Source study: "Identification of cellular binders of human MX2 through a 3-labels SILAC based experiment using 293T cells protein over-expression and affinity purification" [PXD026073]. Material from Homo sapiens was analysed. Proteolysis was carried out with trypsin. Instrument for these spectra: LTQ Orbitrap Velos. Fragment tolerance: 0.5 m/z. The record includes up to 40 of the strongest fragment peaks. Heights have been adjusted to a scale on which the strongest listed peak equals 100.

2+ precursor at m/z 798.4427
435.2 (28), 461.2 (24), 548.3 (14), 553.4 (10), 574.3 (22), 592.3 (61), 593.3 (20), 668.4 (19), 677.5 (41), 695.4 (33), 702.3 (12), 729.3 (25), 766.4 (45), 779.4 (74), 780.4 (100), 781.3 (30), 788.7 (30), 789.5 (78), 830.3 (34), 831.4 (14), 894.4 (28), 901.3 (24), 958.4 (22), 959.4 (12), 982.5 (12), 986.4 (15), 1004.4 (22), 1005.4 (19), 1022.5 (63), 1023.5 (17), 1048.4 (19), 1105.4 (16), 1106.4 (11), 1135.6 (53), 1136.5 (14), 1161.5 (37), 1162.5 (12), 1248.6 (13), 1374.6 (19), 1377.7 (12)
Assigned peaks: 435.2 y4; 548.3 y5; 695.4 y6; 766.4 y7; 894.4 y8; 1022.5 y9; 1135.6 y10; 1248.6 y11; 1377.7 y12; 461.2 b4; 574.3 b5; 702.3 b6; 830.3 b7; 901.3 b8; 1048.4 b9; 1161.5 b10; 1374.6 b12; 677.5 y6-H2O; 789.5 precursor-H2O 2+; 831.4 b7 13C; 1023.5 y9 13C; 1136.5 y10 13C; 1162.5 b10 13C
ID: AM(+15.99)EIIQQAFINVAK(+4.03)
Confidence in the match: firm
Modifications: oxidation on M2 and a SILAC label on K14
Calculated monoisotopic mass: 1594.8691 Da
Precursor error: +1.1 ppm
Source protein: Interferon-induced GTP-binding protein Mx2 (MX2, P20592)
Protein positions: 523-536
Organism: Homo sapiens
Precursor neutral mass: 1594.871 Da
Order not fixed by the main ion series: A1-M2, N11-V12, A13-K14